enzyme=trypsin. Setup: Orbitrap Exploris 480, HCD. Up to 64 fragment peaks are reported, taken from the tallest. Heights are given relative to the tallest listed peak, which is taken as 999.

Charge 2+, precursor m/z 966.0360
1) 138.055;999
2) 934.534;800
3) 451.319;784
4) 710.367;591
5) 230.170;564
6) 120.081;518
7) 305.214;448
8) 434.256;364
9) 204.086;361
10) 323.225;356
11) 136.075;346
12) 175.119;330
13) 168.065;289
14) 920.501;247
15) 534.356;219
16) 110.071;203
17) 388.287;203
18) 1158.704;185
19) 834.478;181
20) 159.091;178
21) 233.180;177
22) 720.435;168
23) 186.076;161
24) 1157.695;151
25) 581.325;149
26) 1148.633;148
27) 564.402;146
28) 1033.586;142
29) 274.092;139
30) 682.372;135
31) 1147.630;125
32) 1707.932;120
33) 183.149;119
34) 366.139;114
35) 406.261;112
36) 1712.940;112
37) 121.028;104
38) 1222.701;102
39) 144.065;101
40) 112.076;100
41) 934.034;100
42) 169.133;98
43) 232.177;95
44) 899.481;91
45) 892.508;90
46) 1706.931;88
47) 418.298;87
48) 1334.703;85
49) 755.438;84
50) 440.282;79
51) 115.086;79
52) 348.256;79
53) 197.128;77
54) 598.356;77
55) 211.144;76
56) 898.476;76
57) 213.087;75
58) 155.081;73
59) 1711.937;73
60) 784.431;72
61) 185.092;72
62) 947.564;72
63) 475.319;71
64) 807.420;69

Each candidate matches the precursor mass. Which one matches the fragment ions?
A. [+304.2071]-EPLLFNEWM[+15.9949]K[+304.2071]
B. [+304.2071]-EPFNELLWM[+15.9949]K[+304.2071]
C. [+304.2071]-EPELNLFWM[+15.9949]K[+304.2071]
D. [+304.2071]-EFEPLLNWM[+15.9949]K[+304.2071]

Chosen: D ([+304.2071]-EFEPLLNWM[+15.9949]K[+304.2071]). b and y ions that find a matching peak: 5 for A, 5 for B, 5 for C and 11 for D.

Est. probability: 99%
Peak identities:
* 451.319 = y1+
* 710.367 = b3+
* 120.081 = imm. F
* 305.214 = whole tag
* 434.256 = b1+
* 920.501 = b5+
* 534.356 = y2-CH4SO+
* 1158.704 = y7-CH4SO+ iso1
* 834.478 = y4-CH4SO+
* 159.091 = imm. W
* 720.435 = y3-CH4SO+
* 1157.695 = y7-CH4SO+
* 581.325 = b2+
* 1148.633 = b7+ iso1
* 1033.586 = b6+
* 682.372 = a3+
* 1147.630 = b7+
* 406.261 = a1+
* 934.034 = p-CH4SO++
* 892.508 = a5+
* 598.356 = y2+
* 898.476 = y4+
* 784.431 = y3+
* 947.564 = y5-CH4SO+
* 807.420 = b4+